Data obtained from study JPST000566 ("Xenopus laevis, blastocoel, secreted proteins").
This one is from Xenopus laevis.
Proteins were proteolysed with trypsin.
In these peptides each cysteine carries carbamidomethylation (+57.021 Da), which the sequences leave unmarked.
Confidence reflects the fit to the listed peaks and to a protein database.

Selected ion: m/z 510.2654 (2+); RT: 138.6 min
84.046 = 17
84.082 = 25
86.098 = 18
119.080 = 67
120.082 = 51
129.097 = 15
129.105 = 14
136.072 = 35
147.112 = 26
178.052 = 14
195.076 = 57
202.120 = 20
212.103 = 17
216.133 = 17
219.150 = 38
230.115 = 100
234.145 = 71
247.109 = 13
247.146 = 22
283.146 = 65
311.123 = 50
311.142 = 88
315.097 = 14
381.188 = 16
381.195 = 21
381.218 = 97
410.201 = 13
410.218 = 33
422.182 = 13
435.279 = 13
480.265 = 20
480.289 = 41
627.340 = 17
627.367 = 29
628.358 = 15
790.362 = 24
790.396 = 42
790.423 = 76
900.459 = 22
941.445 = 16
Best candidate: TQYFVFSK 0.99
Modifications: none
Chemical formula: C50H70N10O13
Monoisotopic mass: 1018.5124 Da
Matched intensity: 60%
Cleavages seen: 6 of 7
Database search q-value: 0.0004
Measured neutral mass: 1018.516 Da
Order not fixed by the main ion series: T1-Q2
Peak labels: 147.112 = y1; 234.145 = y2; 381.218 = y3; 480.289 = y4; 627.340 = y5; 790.423 = y6; 230.115 = b2; 129.105 = y1-H2O; 216.133 = y2-H2O; 900.459 = y7-H2O; 212.103 = b2-H2O; 202.120 = a2; 219.150 = internal FV-CO; 247.146 = internal FV; 283.146 = internal YF-CO; 311.142 = internal YF; 84.046 = imm(Q-NH3); 84.082 = imm(K-NH3); 120.082 = imm(F)